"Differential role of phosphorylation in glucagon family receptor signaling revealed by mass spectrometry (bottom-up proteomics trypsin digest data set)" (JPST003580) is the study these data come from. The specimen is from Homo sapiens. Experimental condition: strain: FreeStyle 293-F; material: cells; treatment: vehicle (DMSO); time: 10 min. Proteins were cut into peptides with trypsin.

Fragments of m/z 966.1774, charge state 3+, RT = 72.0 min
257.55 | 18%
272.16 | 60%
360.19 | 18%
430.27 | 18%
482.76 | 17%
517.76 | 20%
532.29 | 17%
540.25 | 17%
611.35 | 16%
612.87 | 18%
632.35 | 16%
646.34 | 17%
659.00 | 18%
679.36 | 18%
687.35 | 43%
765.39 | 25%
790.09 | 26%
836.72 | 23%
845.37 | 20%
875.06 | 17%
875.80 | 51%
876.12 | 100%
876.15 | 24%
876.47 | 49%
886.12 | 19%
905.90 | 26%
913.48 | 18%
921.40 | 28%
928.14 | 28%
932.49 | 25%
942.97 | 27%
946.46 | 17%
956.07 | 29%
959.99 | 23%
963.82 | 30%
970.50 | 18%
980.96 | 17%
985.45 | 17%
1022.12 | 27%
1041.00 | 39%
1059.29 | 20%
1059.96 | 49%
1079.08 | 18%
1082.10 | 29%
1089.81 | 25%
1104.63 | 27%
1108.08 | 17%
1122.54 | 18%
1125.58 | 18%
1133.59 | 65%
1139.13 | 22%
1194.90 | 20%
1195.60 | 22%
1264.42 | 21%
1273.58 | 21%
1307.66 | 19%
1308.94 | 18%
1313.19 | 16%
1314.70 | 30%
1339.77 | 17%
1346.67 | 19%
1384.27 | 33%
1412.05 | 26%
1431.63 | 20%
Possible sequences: none found